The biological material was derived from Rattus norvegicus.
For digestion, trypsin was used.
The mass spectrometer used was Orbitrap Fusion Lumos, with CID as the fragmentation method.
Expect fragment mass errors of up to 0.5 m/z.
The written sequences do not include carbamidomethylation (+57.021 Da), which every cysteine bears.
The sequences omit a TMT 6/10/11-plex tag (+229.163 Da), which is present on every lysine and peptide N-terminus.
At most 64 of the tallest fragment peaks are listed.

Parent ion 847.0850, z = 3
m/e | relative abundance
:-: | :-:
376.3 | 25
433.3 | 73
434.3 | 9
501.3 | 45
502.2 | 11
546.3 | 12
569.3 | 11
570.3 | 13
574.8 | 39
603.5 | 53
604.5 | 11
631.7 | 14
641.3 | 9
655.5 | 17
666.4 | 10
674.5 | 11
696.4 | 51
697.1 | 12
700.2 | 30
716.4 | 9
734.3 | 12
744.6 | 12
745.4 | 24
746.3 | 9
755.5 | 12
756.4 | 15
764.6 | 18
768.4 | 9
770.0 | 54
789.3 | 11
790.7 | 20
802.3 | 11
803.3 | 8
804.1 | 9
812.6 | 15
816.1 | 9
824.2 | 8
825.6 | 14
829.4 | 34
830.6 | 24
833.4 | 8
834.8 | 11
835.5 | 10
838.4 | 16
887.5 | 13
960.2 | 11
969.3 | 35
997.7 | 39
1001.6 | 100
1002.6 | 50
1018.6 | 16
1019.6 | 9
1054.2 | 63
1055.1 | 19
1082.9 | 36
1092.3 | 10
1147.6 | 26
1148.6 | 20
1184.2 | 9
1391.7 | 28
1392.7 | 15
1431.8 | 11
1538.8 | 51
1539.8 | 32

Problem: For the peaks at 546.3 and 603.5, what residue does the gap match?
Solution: Gap: 57.2 | Match: glycine (G) | Residue mass: 57.0

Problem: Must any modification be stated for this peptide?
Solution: No modification to report.

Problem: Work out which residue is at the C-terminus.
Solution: It is lysine (K).

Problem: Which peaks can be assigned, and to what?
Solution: {"376.3": "y1+", "433.3": "y2+", "434.3": "y2+ M+1", "501.3": "y8++", "546.3": "y3+", "570.3": "b3+", "574.8": "y9++", "603.5": "y4+", "604.5": "y4+ M+1", "641.3": "b4+", "674.5": "y5+", "696.4": "b10++", "697.1": "y11++", "756.4": "b5+", "770.0": "b11++", "887.5": "b6+", "969.3": "b15++", "997.7": "b16++", "1001.6": "y8+", "1002.6": "y8+ M+1", "1018.6": "b7+", "1019.6": "b7+ M+1", "1054.2": "b17++", "1082.9": "b18++", "1147.6": "b8+", "1391.7": "b10+", "1538.8": "b11+", "1539.8": "b11+ M+1"}

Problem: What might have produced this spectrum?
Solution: VQIADMMEDEFPDDAGLGK
P(correct): 0.99

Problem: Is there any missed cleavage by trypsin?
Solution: No missed sites.

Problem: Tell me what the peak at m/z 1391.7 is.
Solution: m/z 1391.7 = b10+; the first 10 residues (VQIADMMEDE), charge 1+.

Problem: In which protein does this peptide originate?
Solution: Interferon activated gene 204 (Mnda, Q5U2R8), residues 46 to 64; the same sequence is also encoded elsewhere (other genes: 1).

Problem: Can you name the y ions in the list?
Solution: y1, y2, y3, y4, y5, y8, y9 and y11.